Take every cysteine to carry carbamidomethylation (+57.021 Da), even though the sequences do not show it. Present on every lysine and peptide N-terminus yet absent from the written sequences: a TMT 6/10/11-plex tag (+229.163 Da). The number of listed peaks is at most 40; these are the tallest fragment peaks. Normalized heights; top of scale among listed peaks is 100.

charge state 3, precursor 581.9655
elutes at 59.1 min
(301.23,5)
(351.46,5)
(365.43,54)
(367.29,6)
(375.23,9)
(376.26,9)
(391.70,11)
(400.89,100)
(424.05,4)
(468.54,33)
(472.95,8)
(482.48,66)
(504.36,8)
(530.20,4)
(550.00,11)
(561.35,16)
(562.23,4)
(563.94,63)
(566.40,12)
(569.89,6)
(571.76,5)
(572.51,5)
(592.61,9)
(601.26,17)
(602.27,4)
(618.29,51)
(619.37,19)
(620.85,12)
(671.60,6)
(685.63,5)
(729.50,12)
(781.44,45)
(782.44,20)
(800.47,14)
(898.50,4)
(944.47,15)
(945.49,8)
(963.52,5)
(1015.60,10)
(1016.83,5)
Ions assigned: y3+ +SLR (375.23), y4+ +W (561.35), y5+ +G (618.29), y6+ +Y (781.44), y7+ +Y (944.47), y7++ (472.95), y8+ +A (1015.60), y9++ +Q (572.51), b1+ +H (367.29), b2+ +Y (530.20), b3+ +A (601.26), b3++ (301.23), b4+ +Q (729.50), b4++ (365.43), b5+ +A (800.47), b5++ (400.89), b6+ +Y (963.52), b6++ (482.48), b7++ +Y (563.94), b8++ +G (592.61), b9++ +W (685.63), y6++ or b5-H2O++ (391.70), y4+ isotope (562.23), b3+ isotope (602.27), y5+ isotope (619.37), y7+ isotope (945.49)
Leading candidate: HYAQAYYGWSLR [99%]
Modified residues: only the fixed ones
Precursor error: +0.9 ppm
Protein match: EEF1A lysine methyltransferase 4 (EEF1AKMT4, P0DPD7)
Position in protein: 185-196
Organism: Homo sapiens
Order not fixed by the main ion series: S10-R12

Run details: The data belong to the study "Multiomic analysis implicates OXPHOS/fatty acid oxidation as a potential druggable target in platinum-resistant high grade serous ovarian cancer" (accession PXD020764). The sample analysed here came from Homo sapiens. Recorded for this sample: material: cells; health: high grade serous ovarian cancer; extract: acetyl-lysine peptide enrichment (acetylome); multiplexed conditions: cell line pairs (platinum-sensitive and resistant), carboplatin 8 h, 24 h or vehicle, plus bridge channel. Cleavage enzyme: trypsin. The peptide ions were fragmented by CID; the mass spectrometer was Orbitrap Fusion. The fragment scans are low resolution (about ±0.5 m/z).